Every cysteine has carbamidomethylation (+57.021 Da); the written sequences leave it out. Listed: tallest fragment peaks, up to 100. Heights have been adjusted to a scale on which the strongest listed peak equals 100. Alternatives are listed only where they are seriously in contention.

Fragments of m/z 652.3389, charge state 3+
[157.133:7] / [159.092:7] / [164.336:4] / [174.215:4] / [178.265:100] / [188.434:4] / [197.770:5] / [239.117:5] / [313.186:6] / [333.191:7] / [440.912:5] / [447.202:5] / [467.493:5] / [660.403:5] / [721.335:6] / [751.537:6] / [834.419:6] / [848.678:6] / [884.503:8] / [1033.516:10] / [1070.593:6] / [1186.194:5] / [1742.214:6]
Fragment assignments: 333.191: y2 +WK, 721.335: y5 +QEM, 834.419: y6 +L, 1033.516: y8 +AQ, 313.186: b4, 447.202: y3-NH3, 157.133: a2, 159.092: Imm-W
Best match: ALGAAAAGPELAQLQEMWK
Match confidence: 90%
Monoisotopic mass: 1953.9982 Da
Error: -1.7 ppm
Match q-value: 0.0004
Protein: Spectrin beta chain (SPTBN2, A0A096MRI4)
Neutral mass: 1953.995 Da
Order not shown by the fragments: A1-A4, A5-L11, A12-Q13, Q15-M17, W18-K19

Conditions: The protease used was trypsin. Fragment spectra were generated by HCD and measured on Orbitrap Fusion Lumos.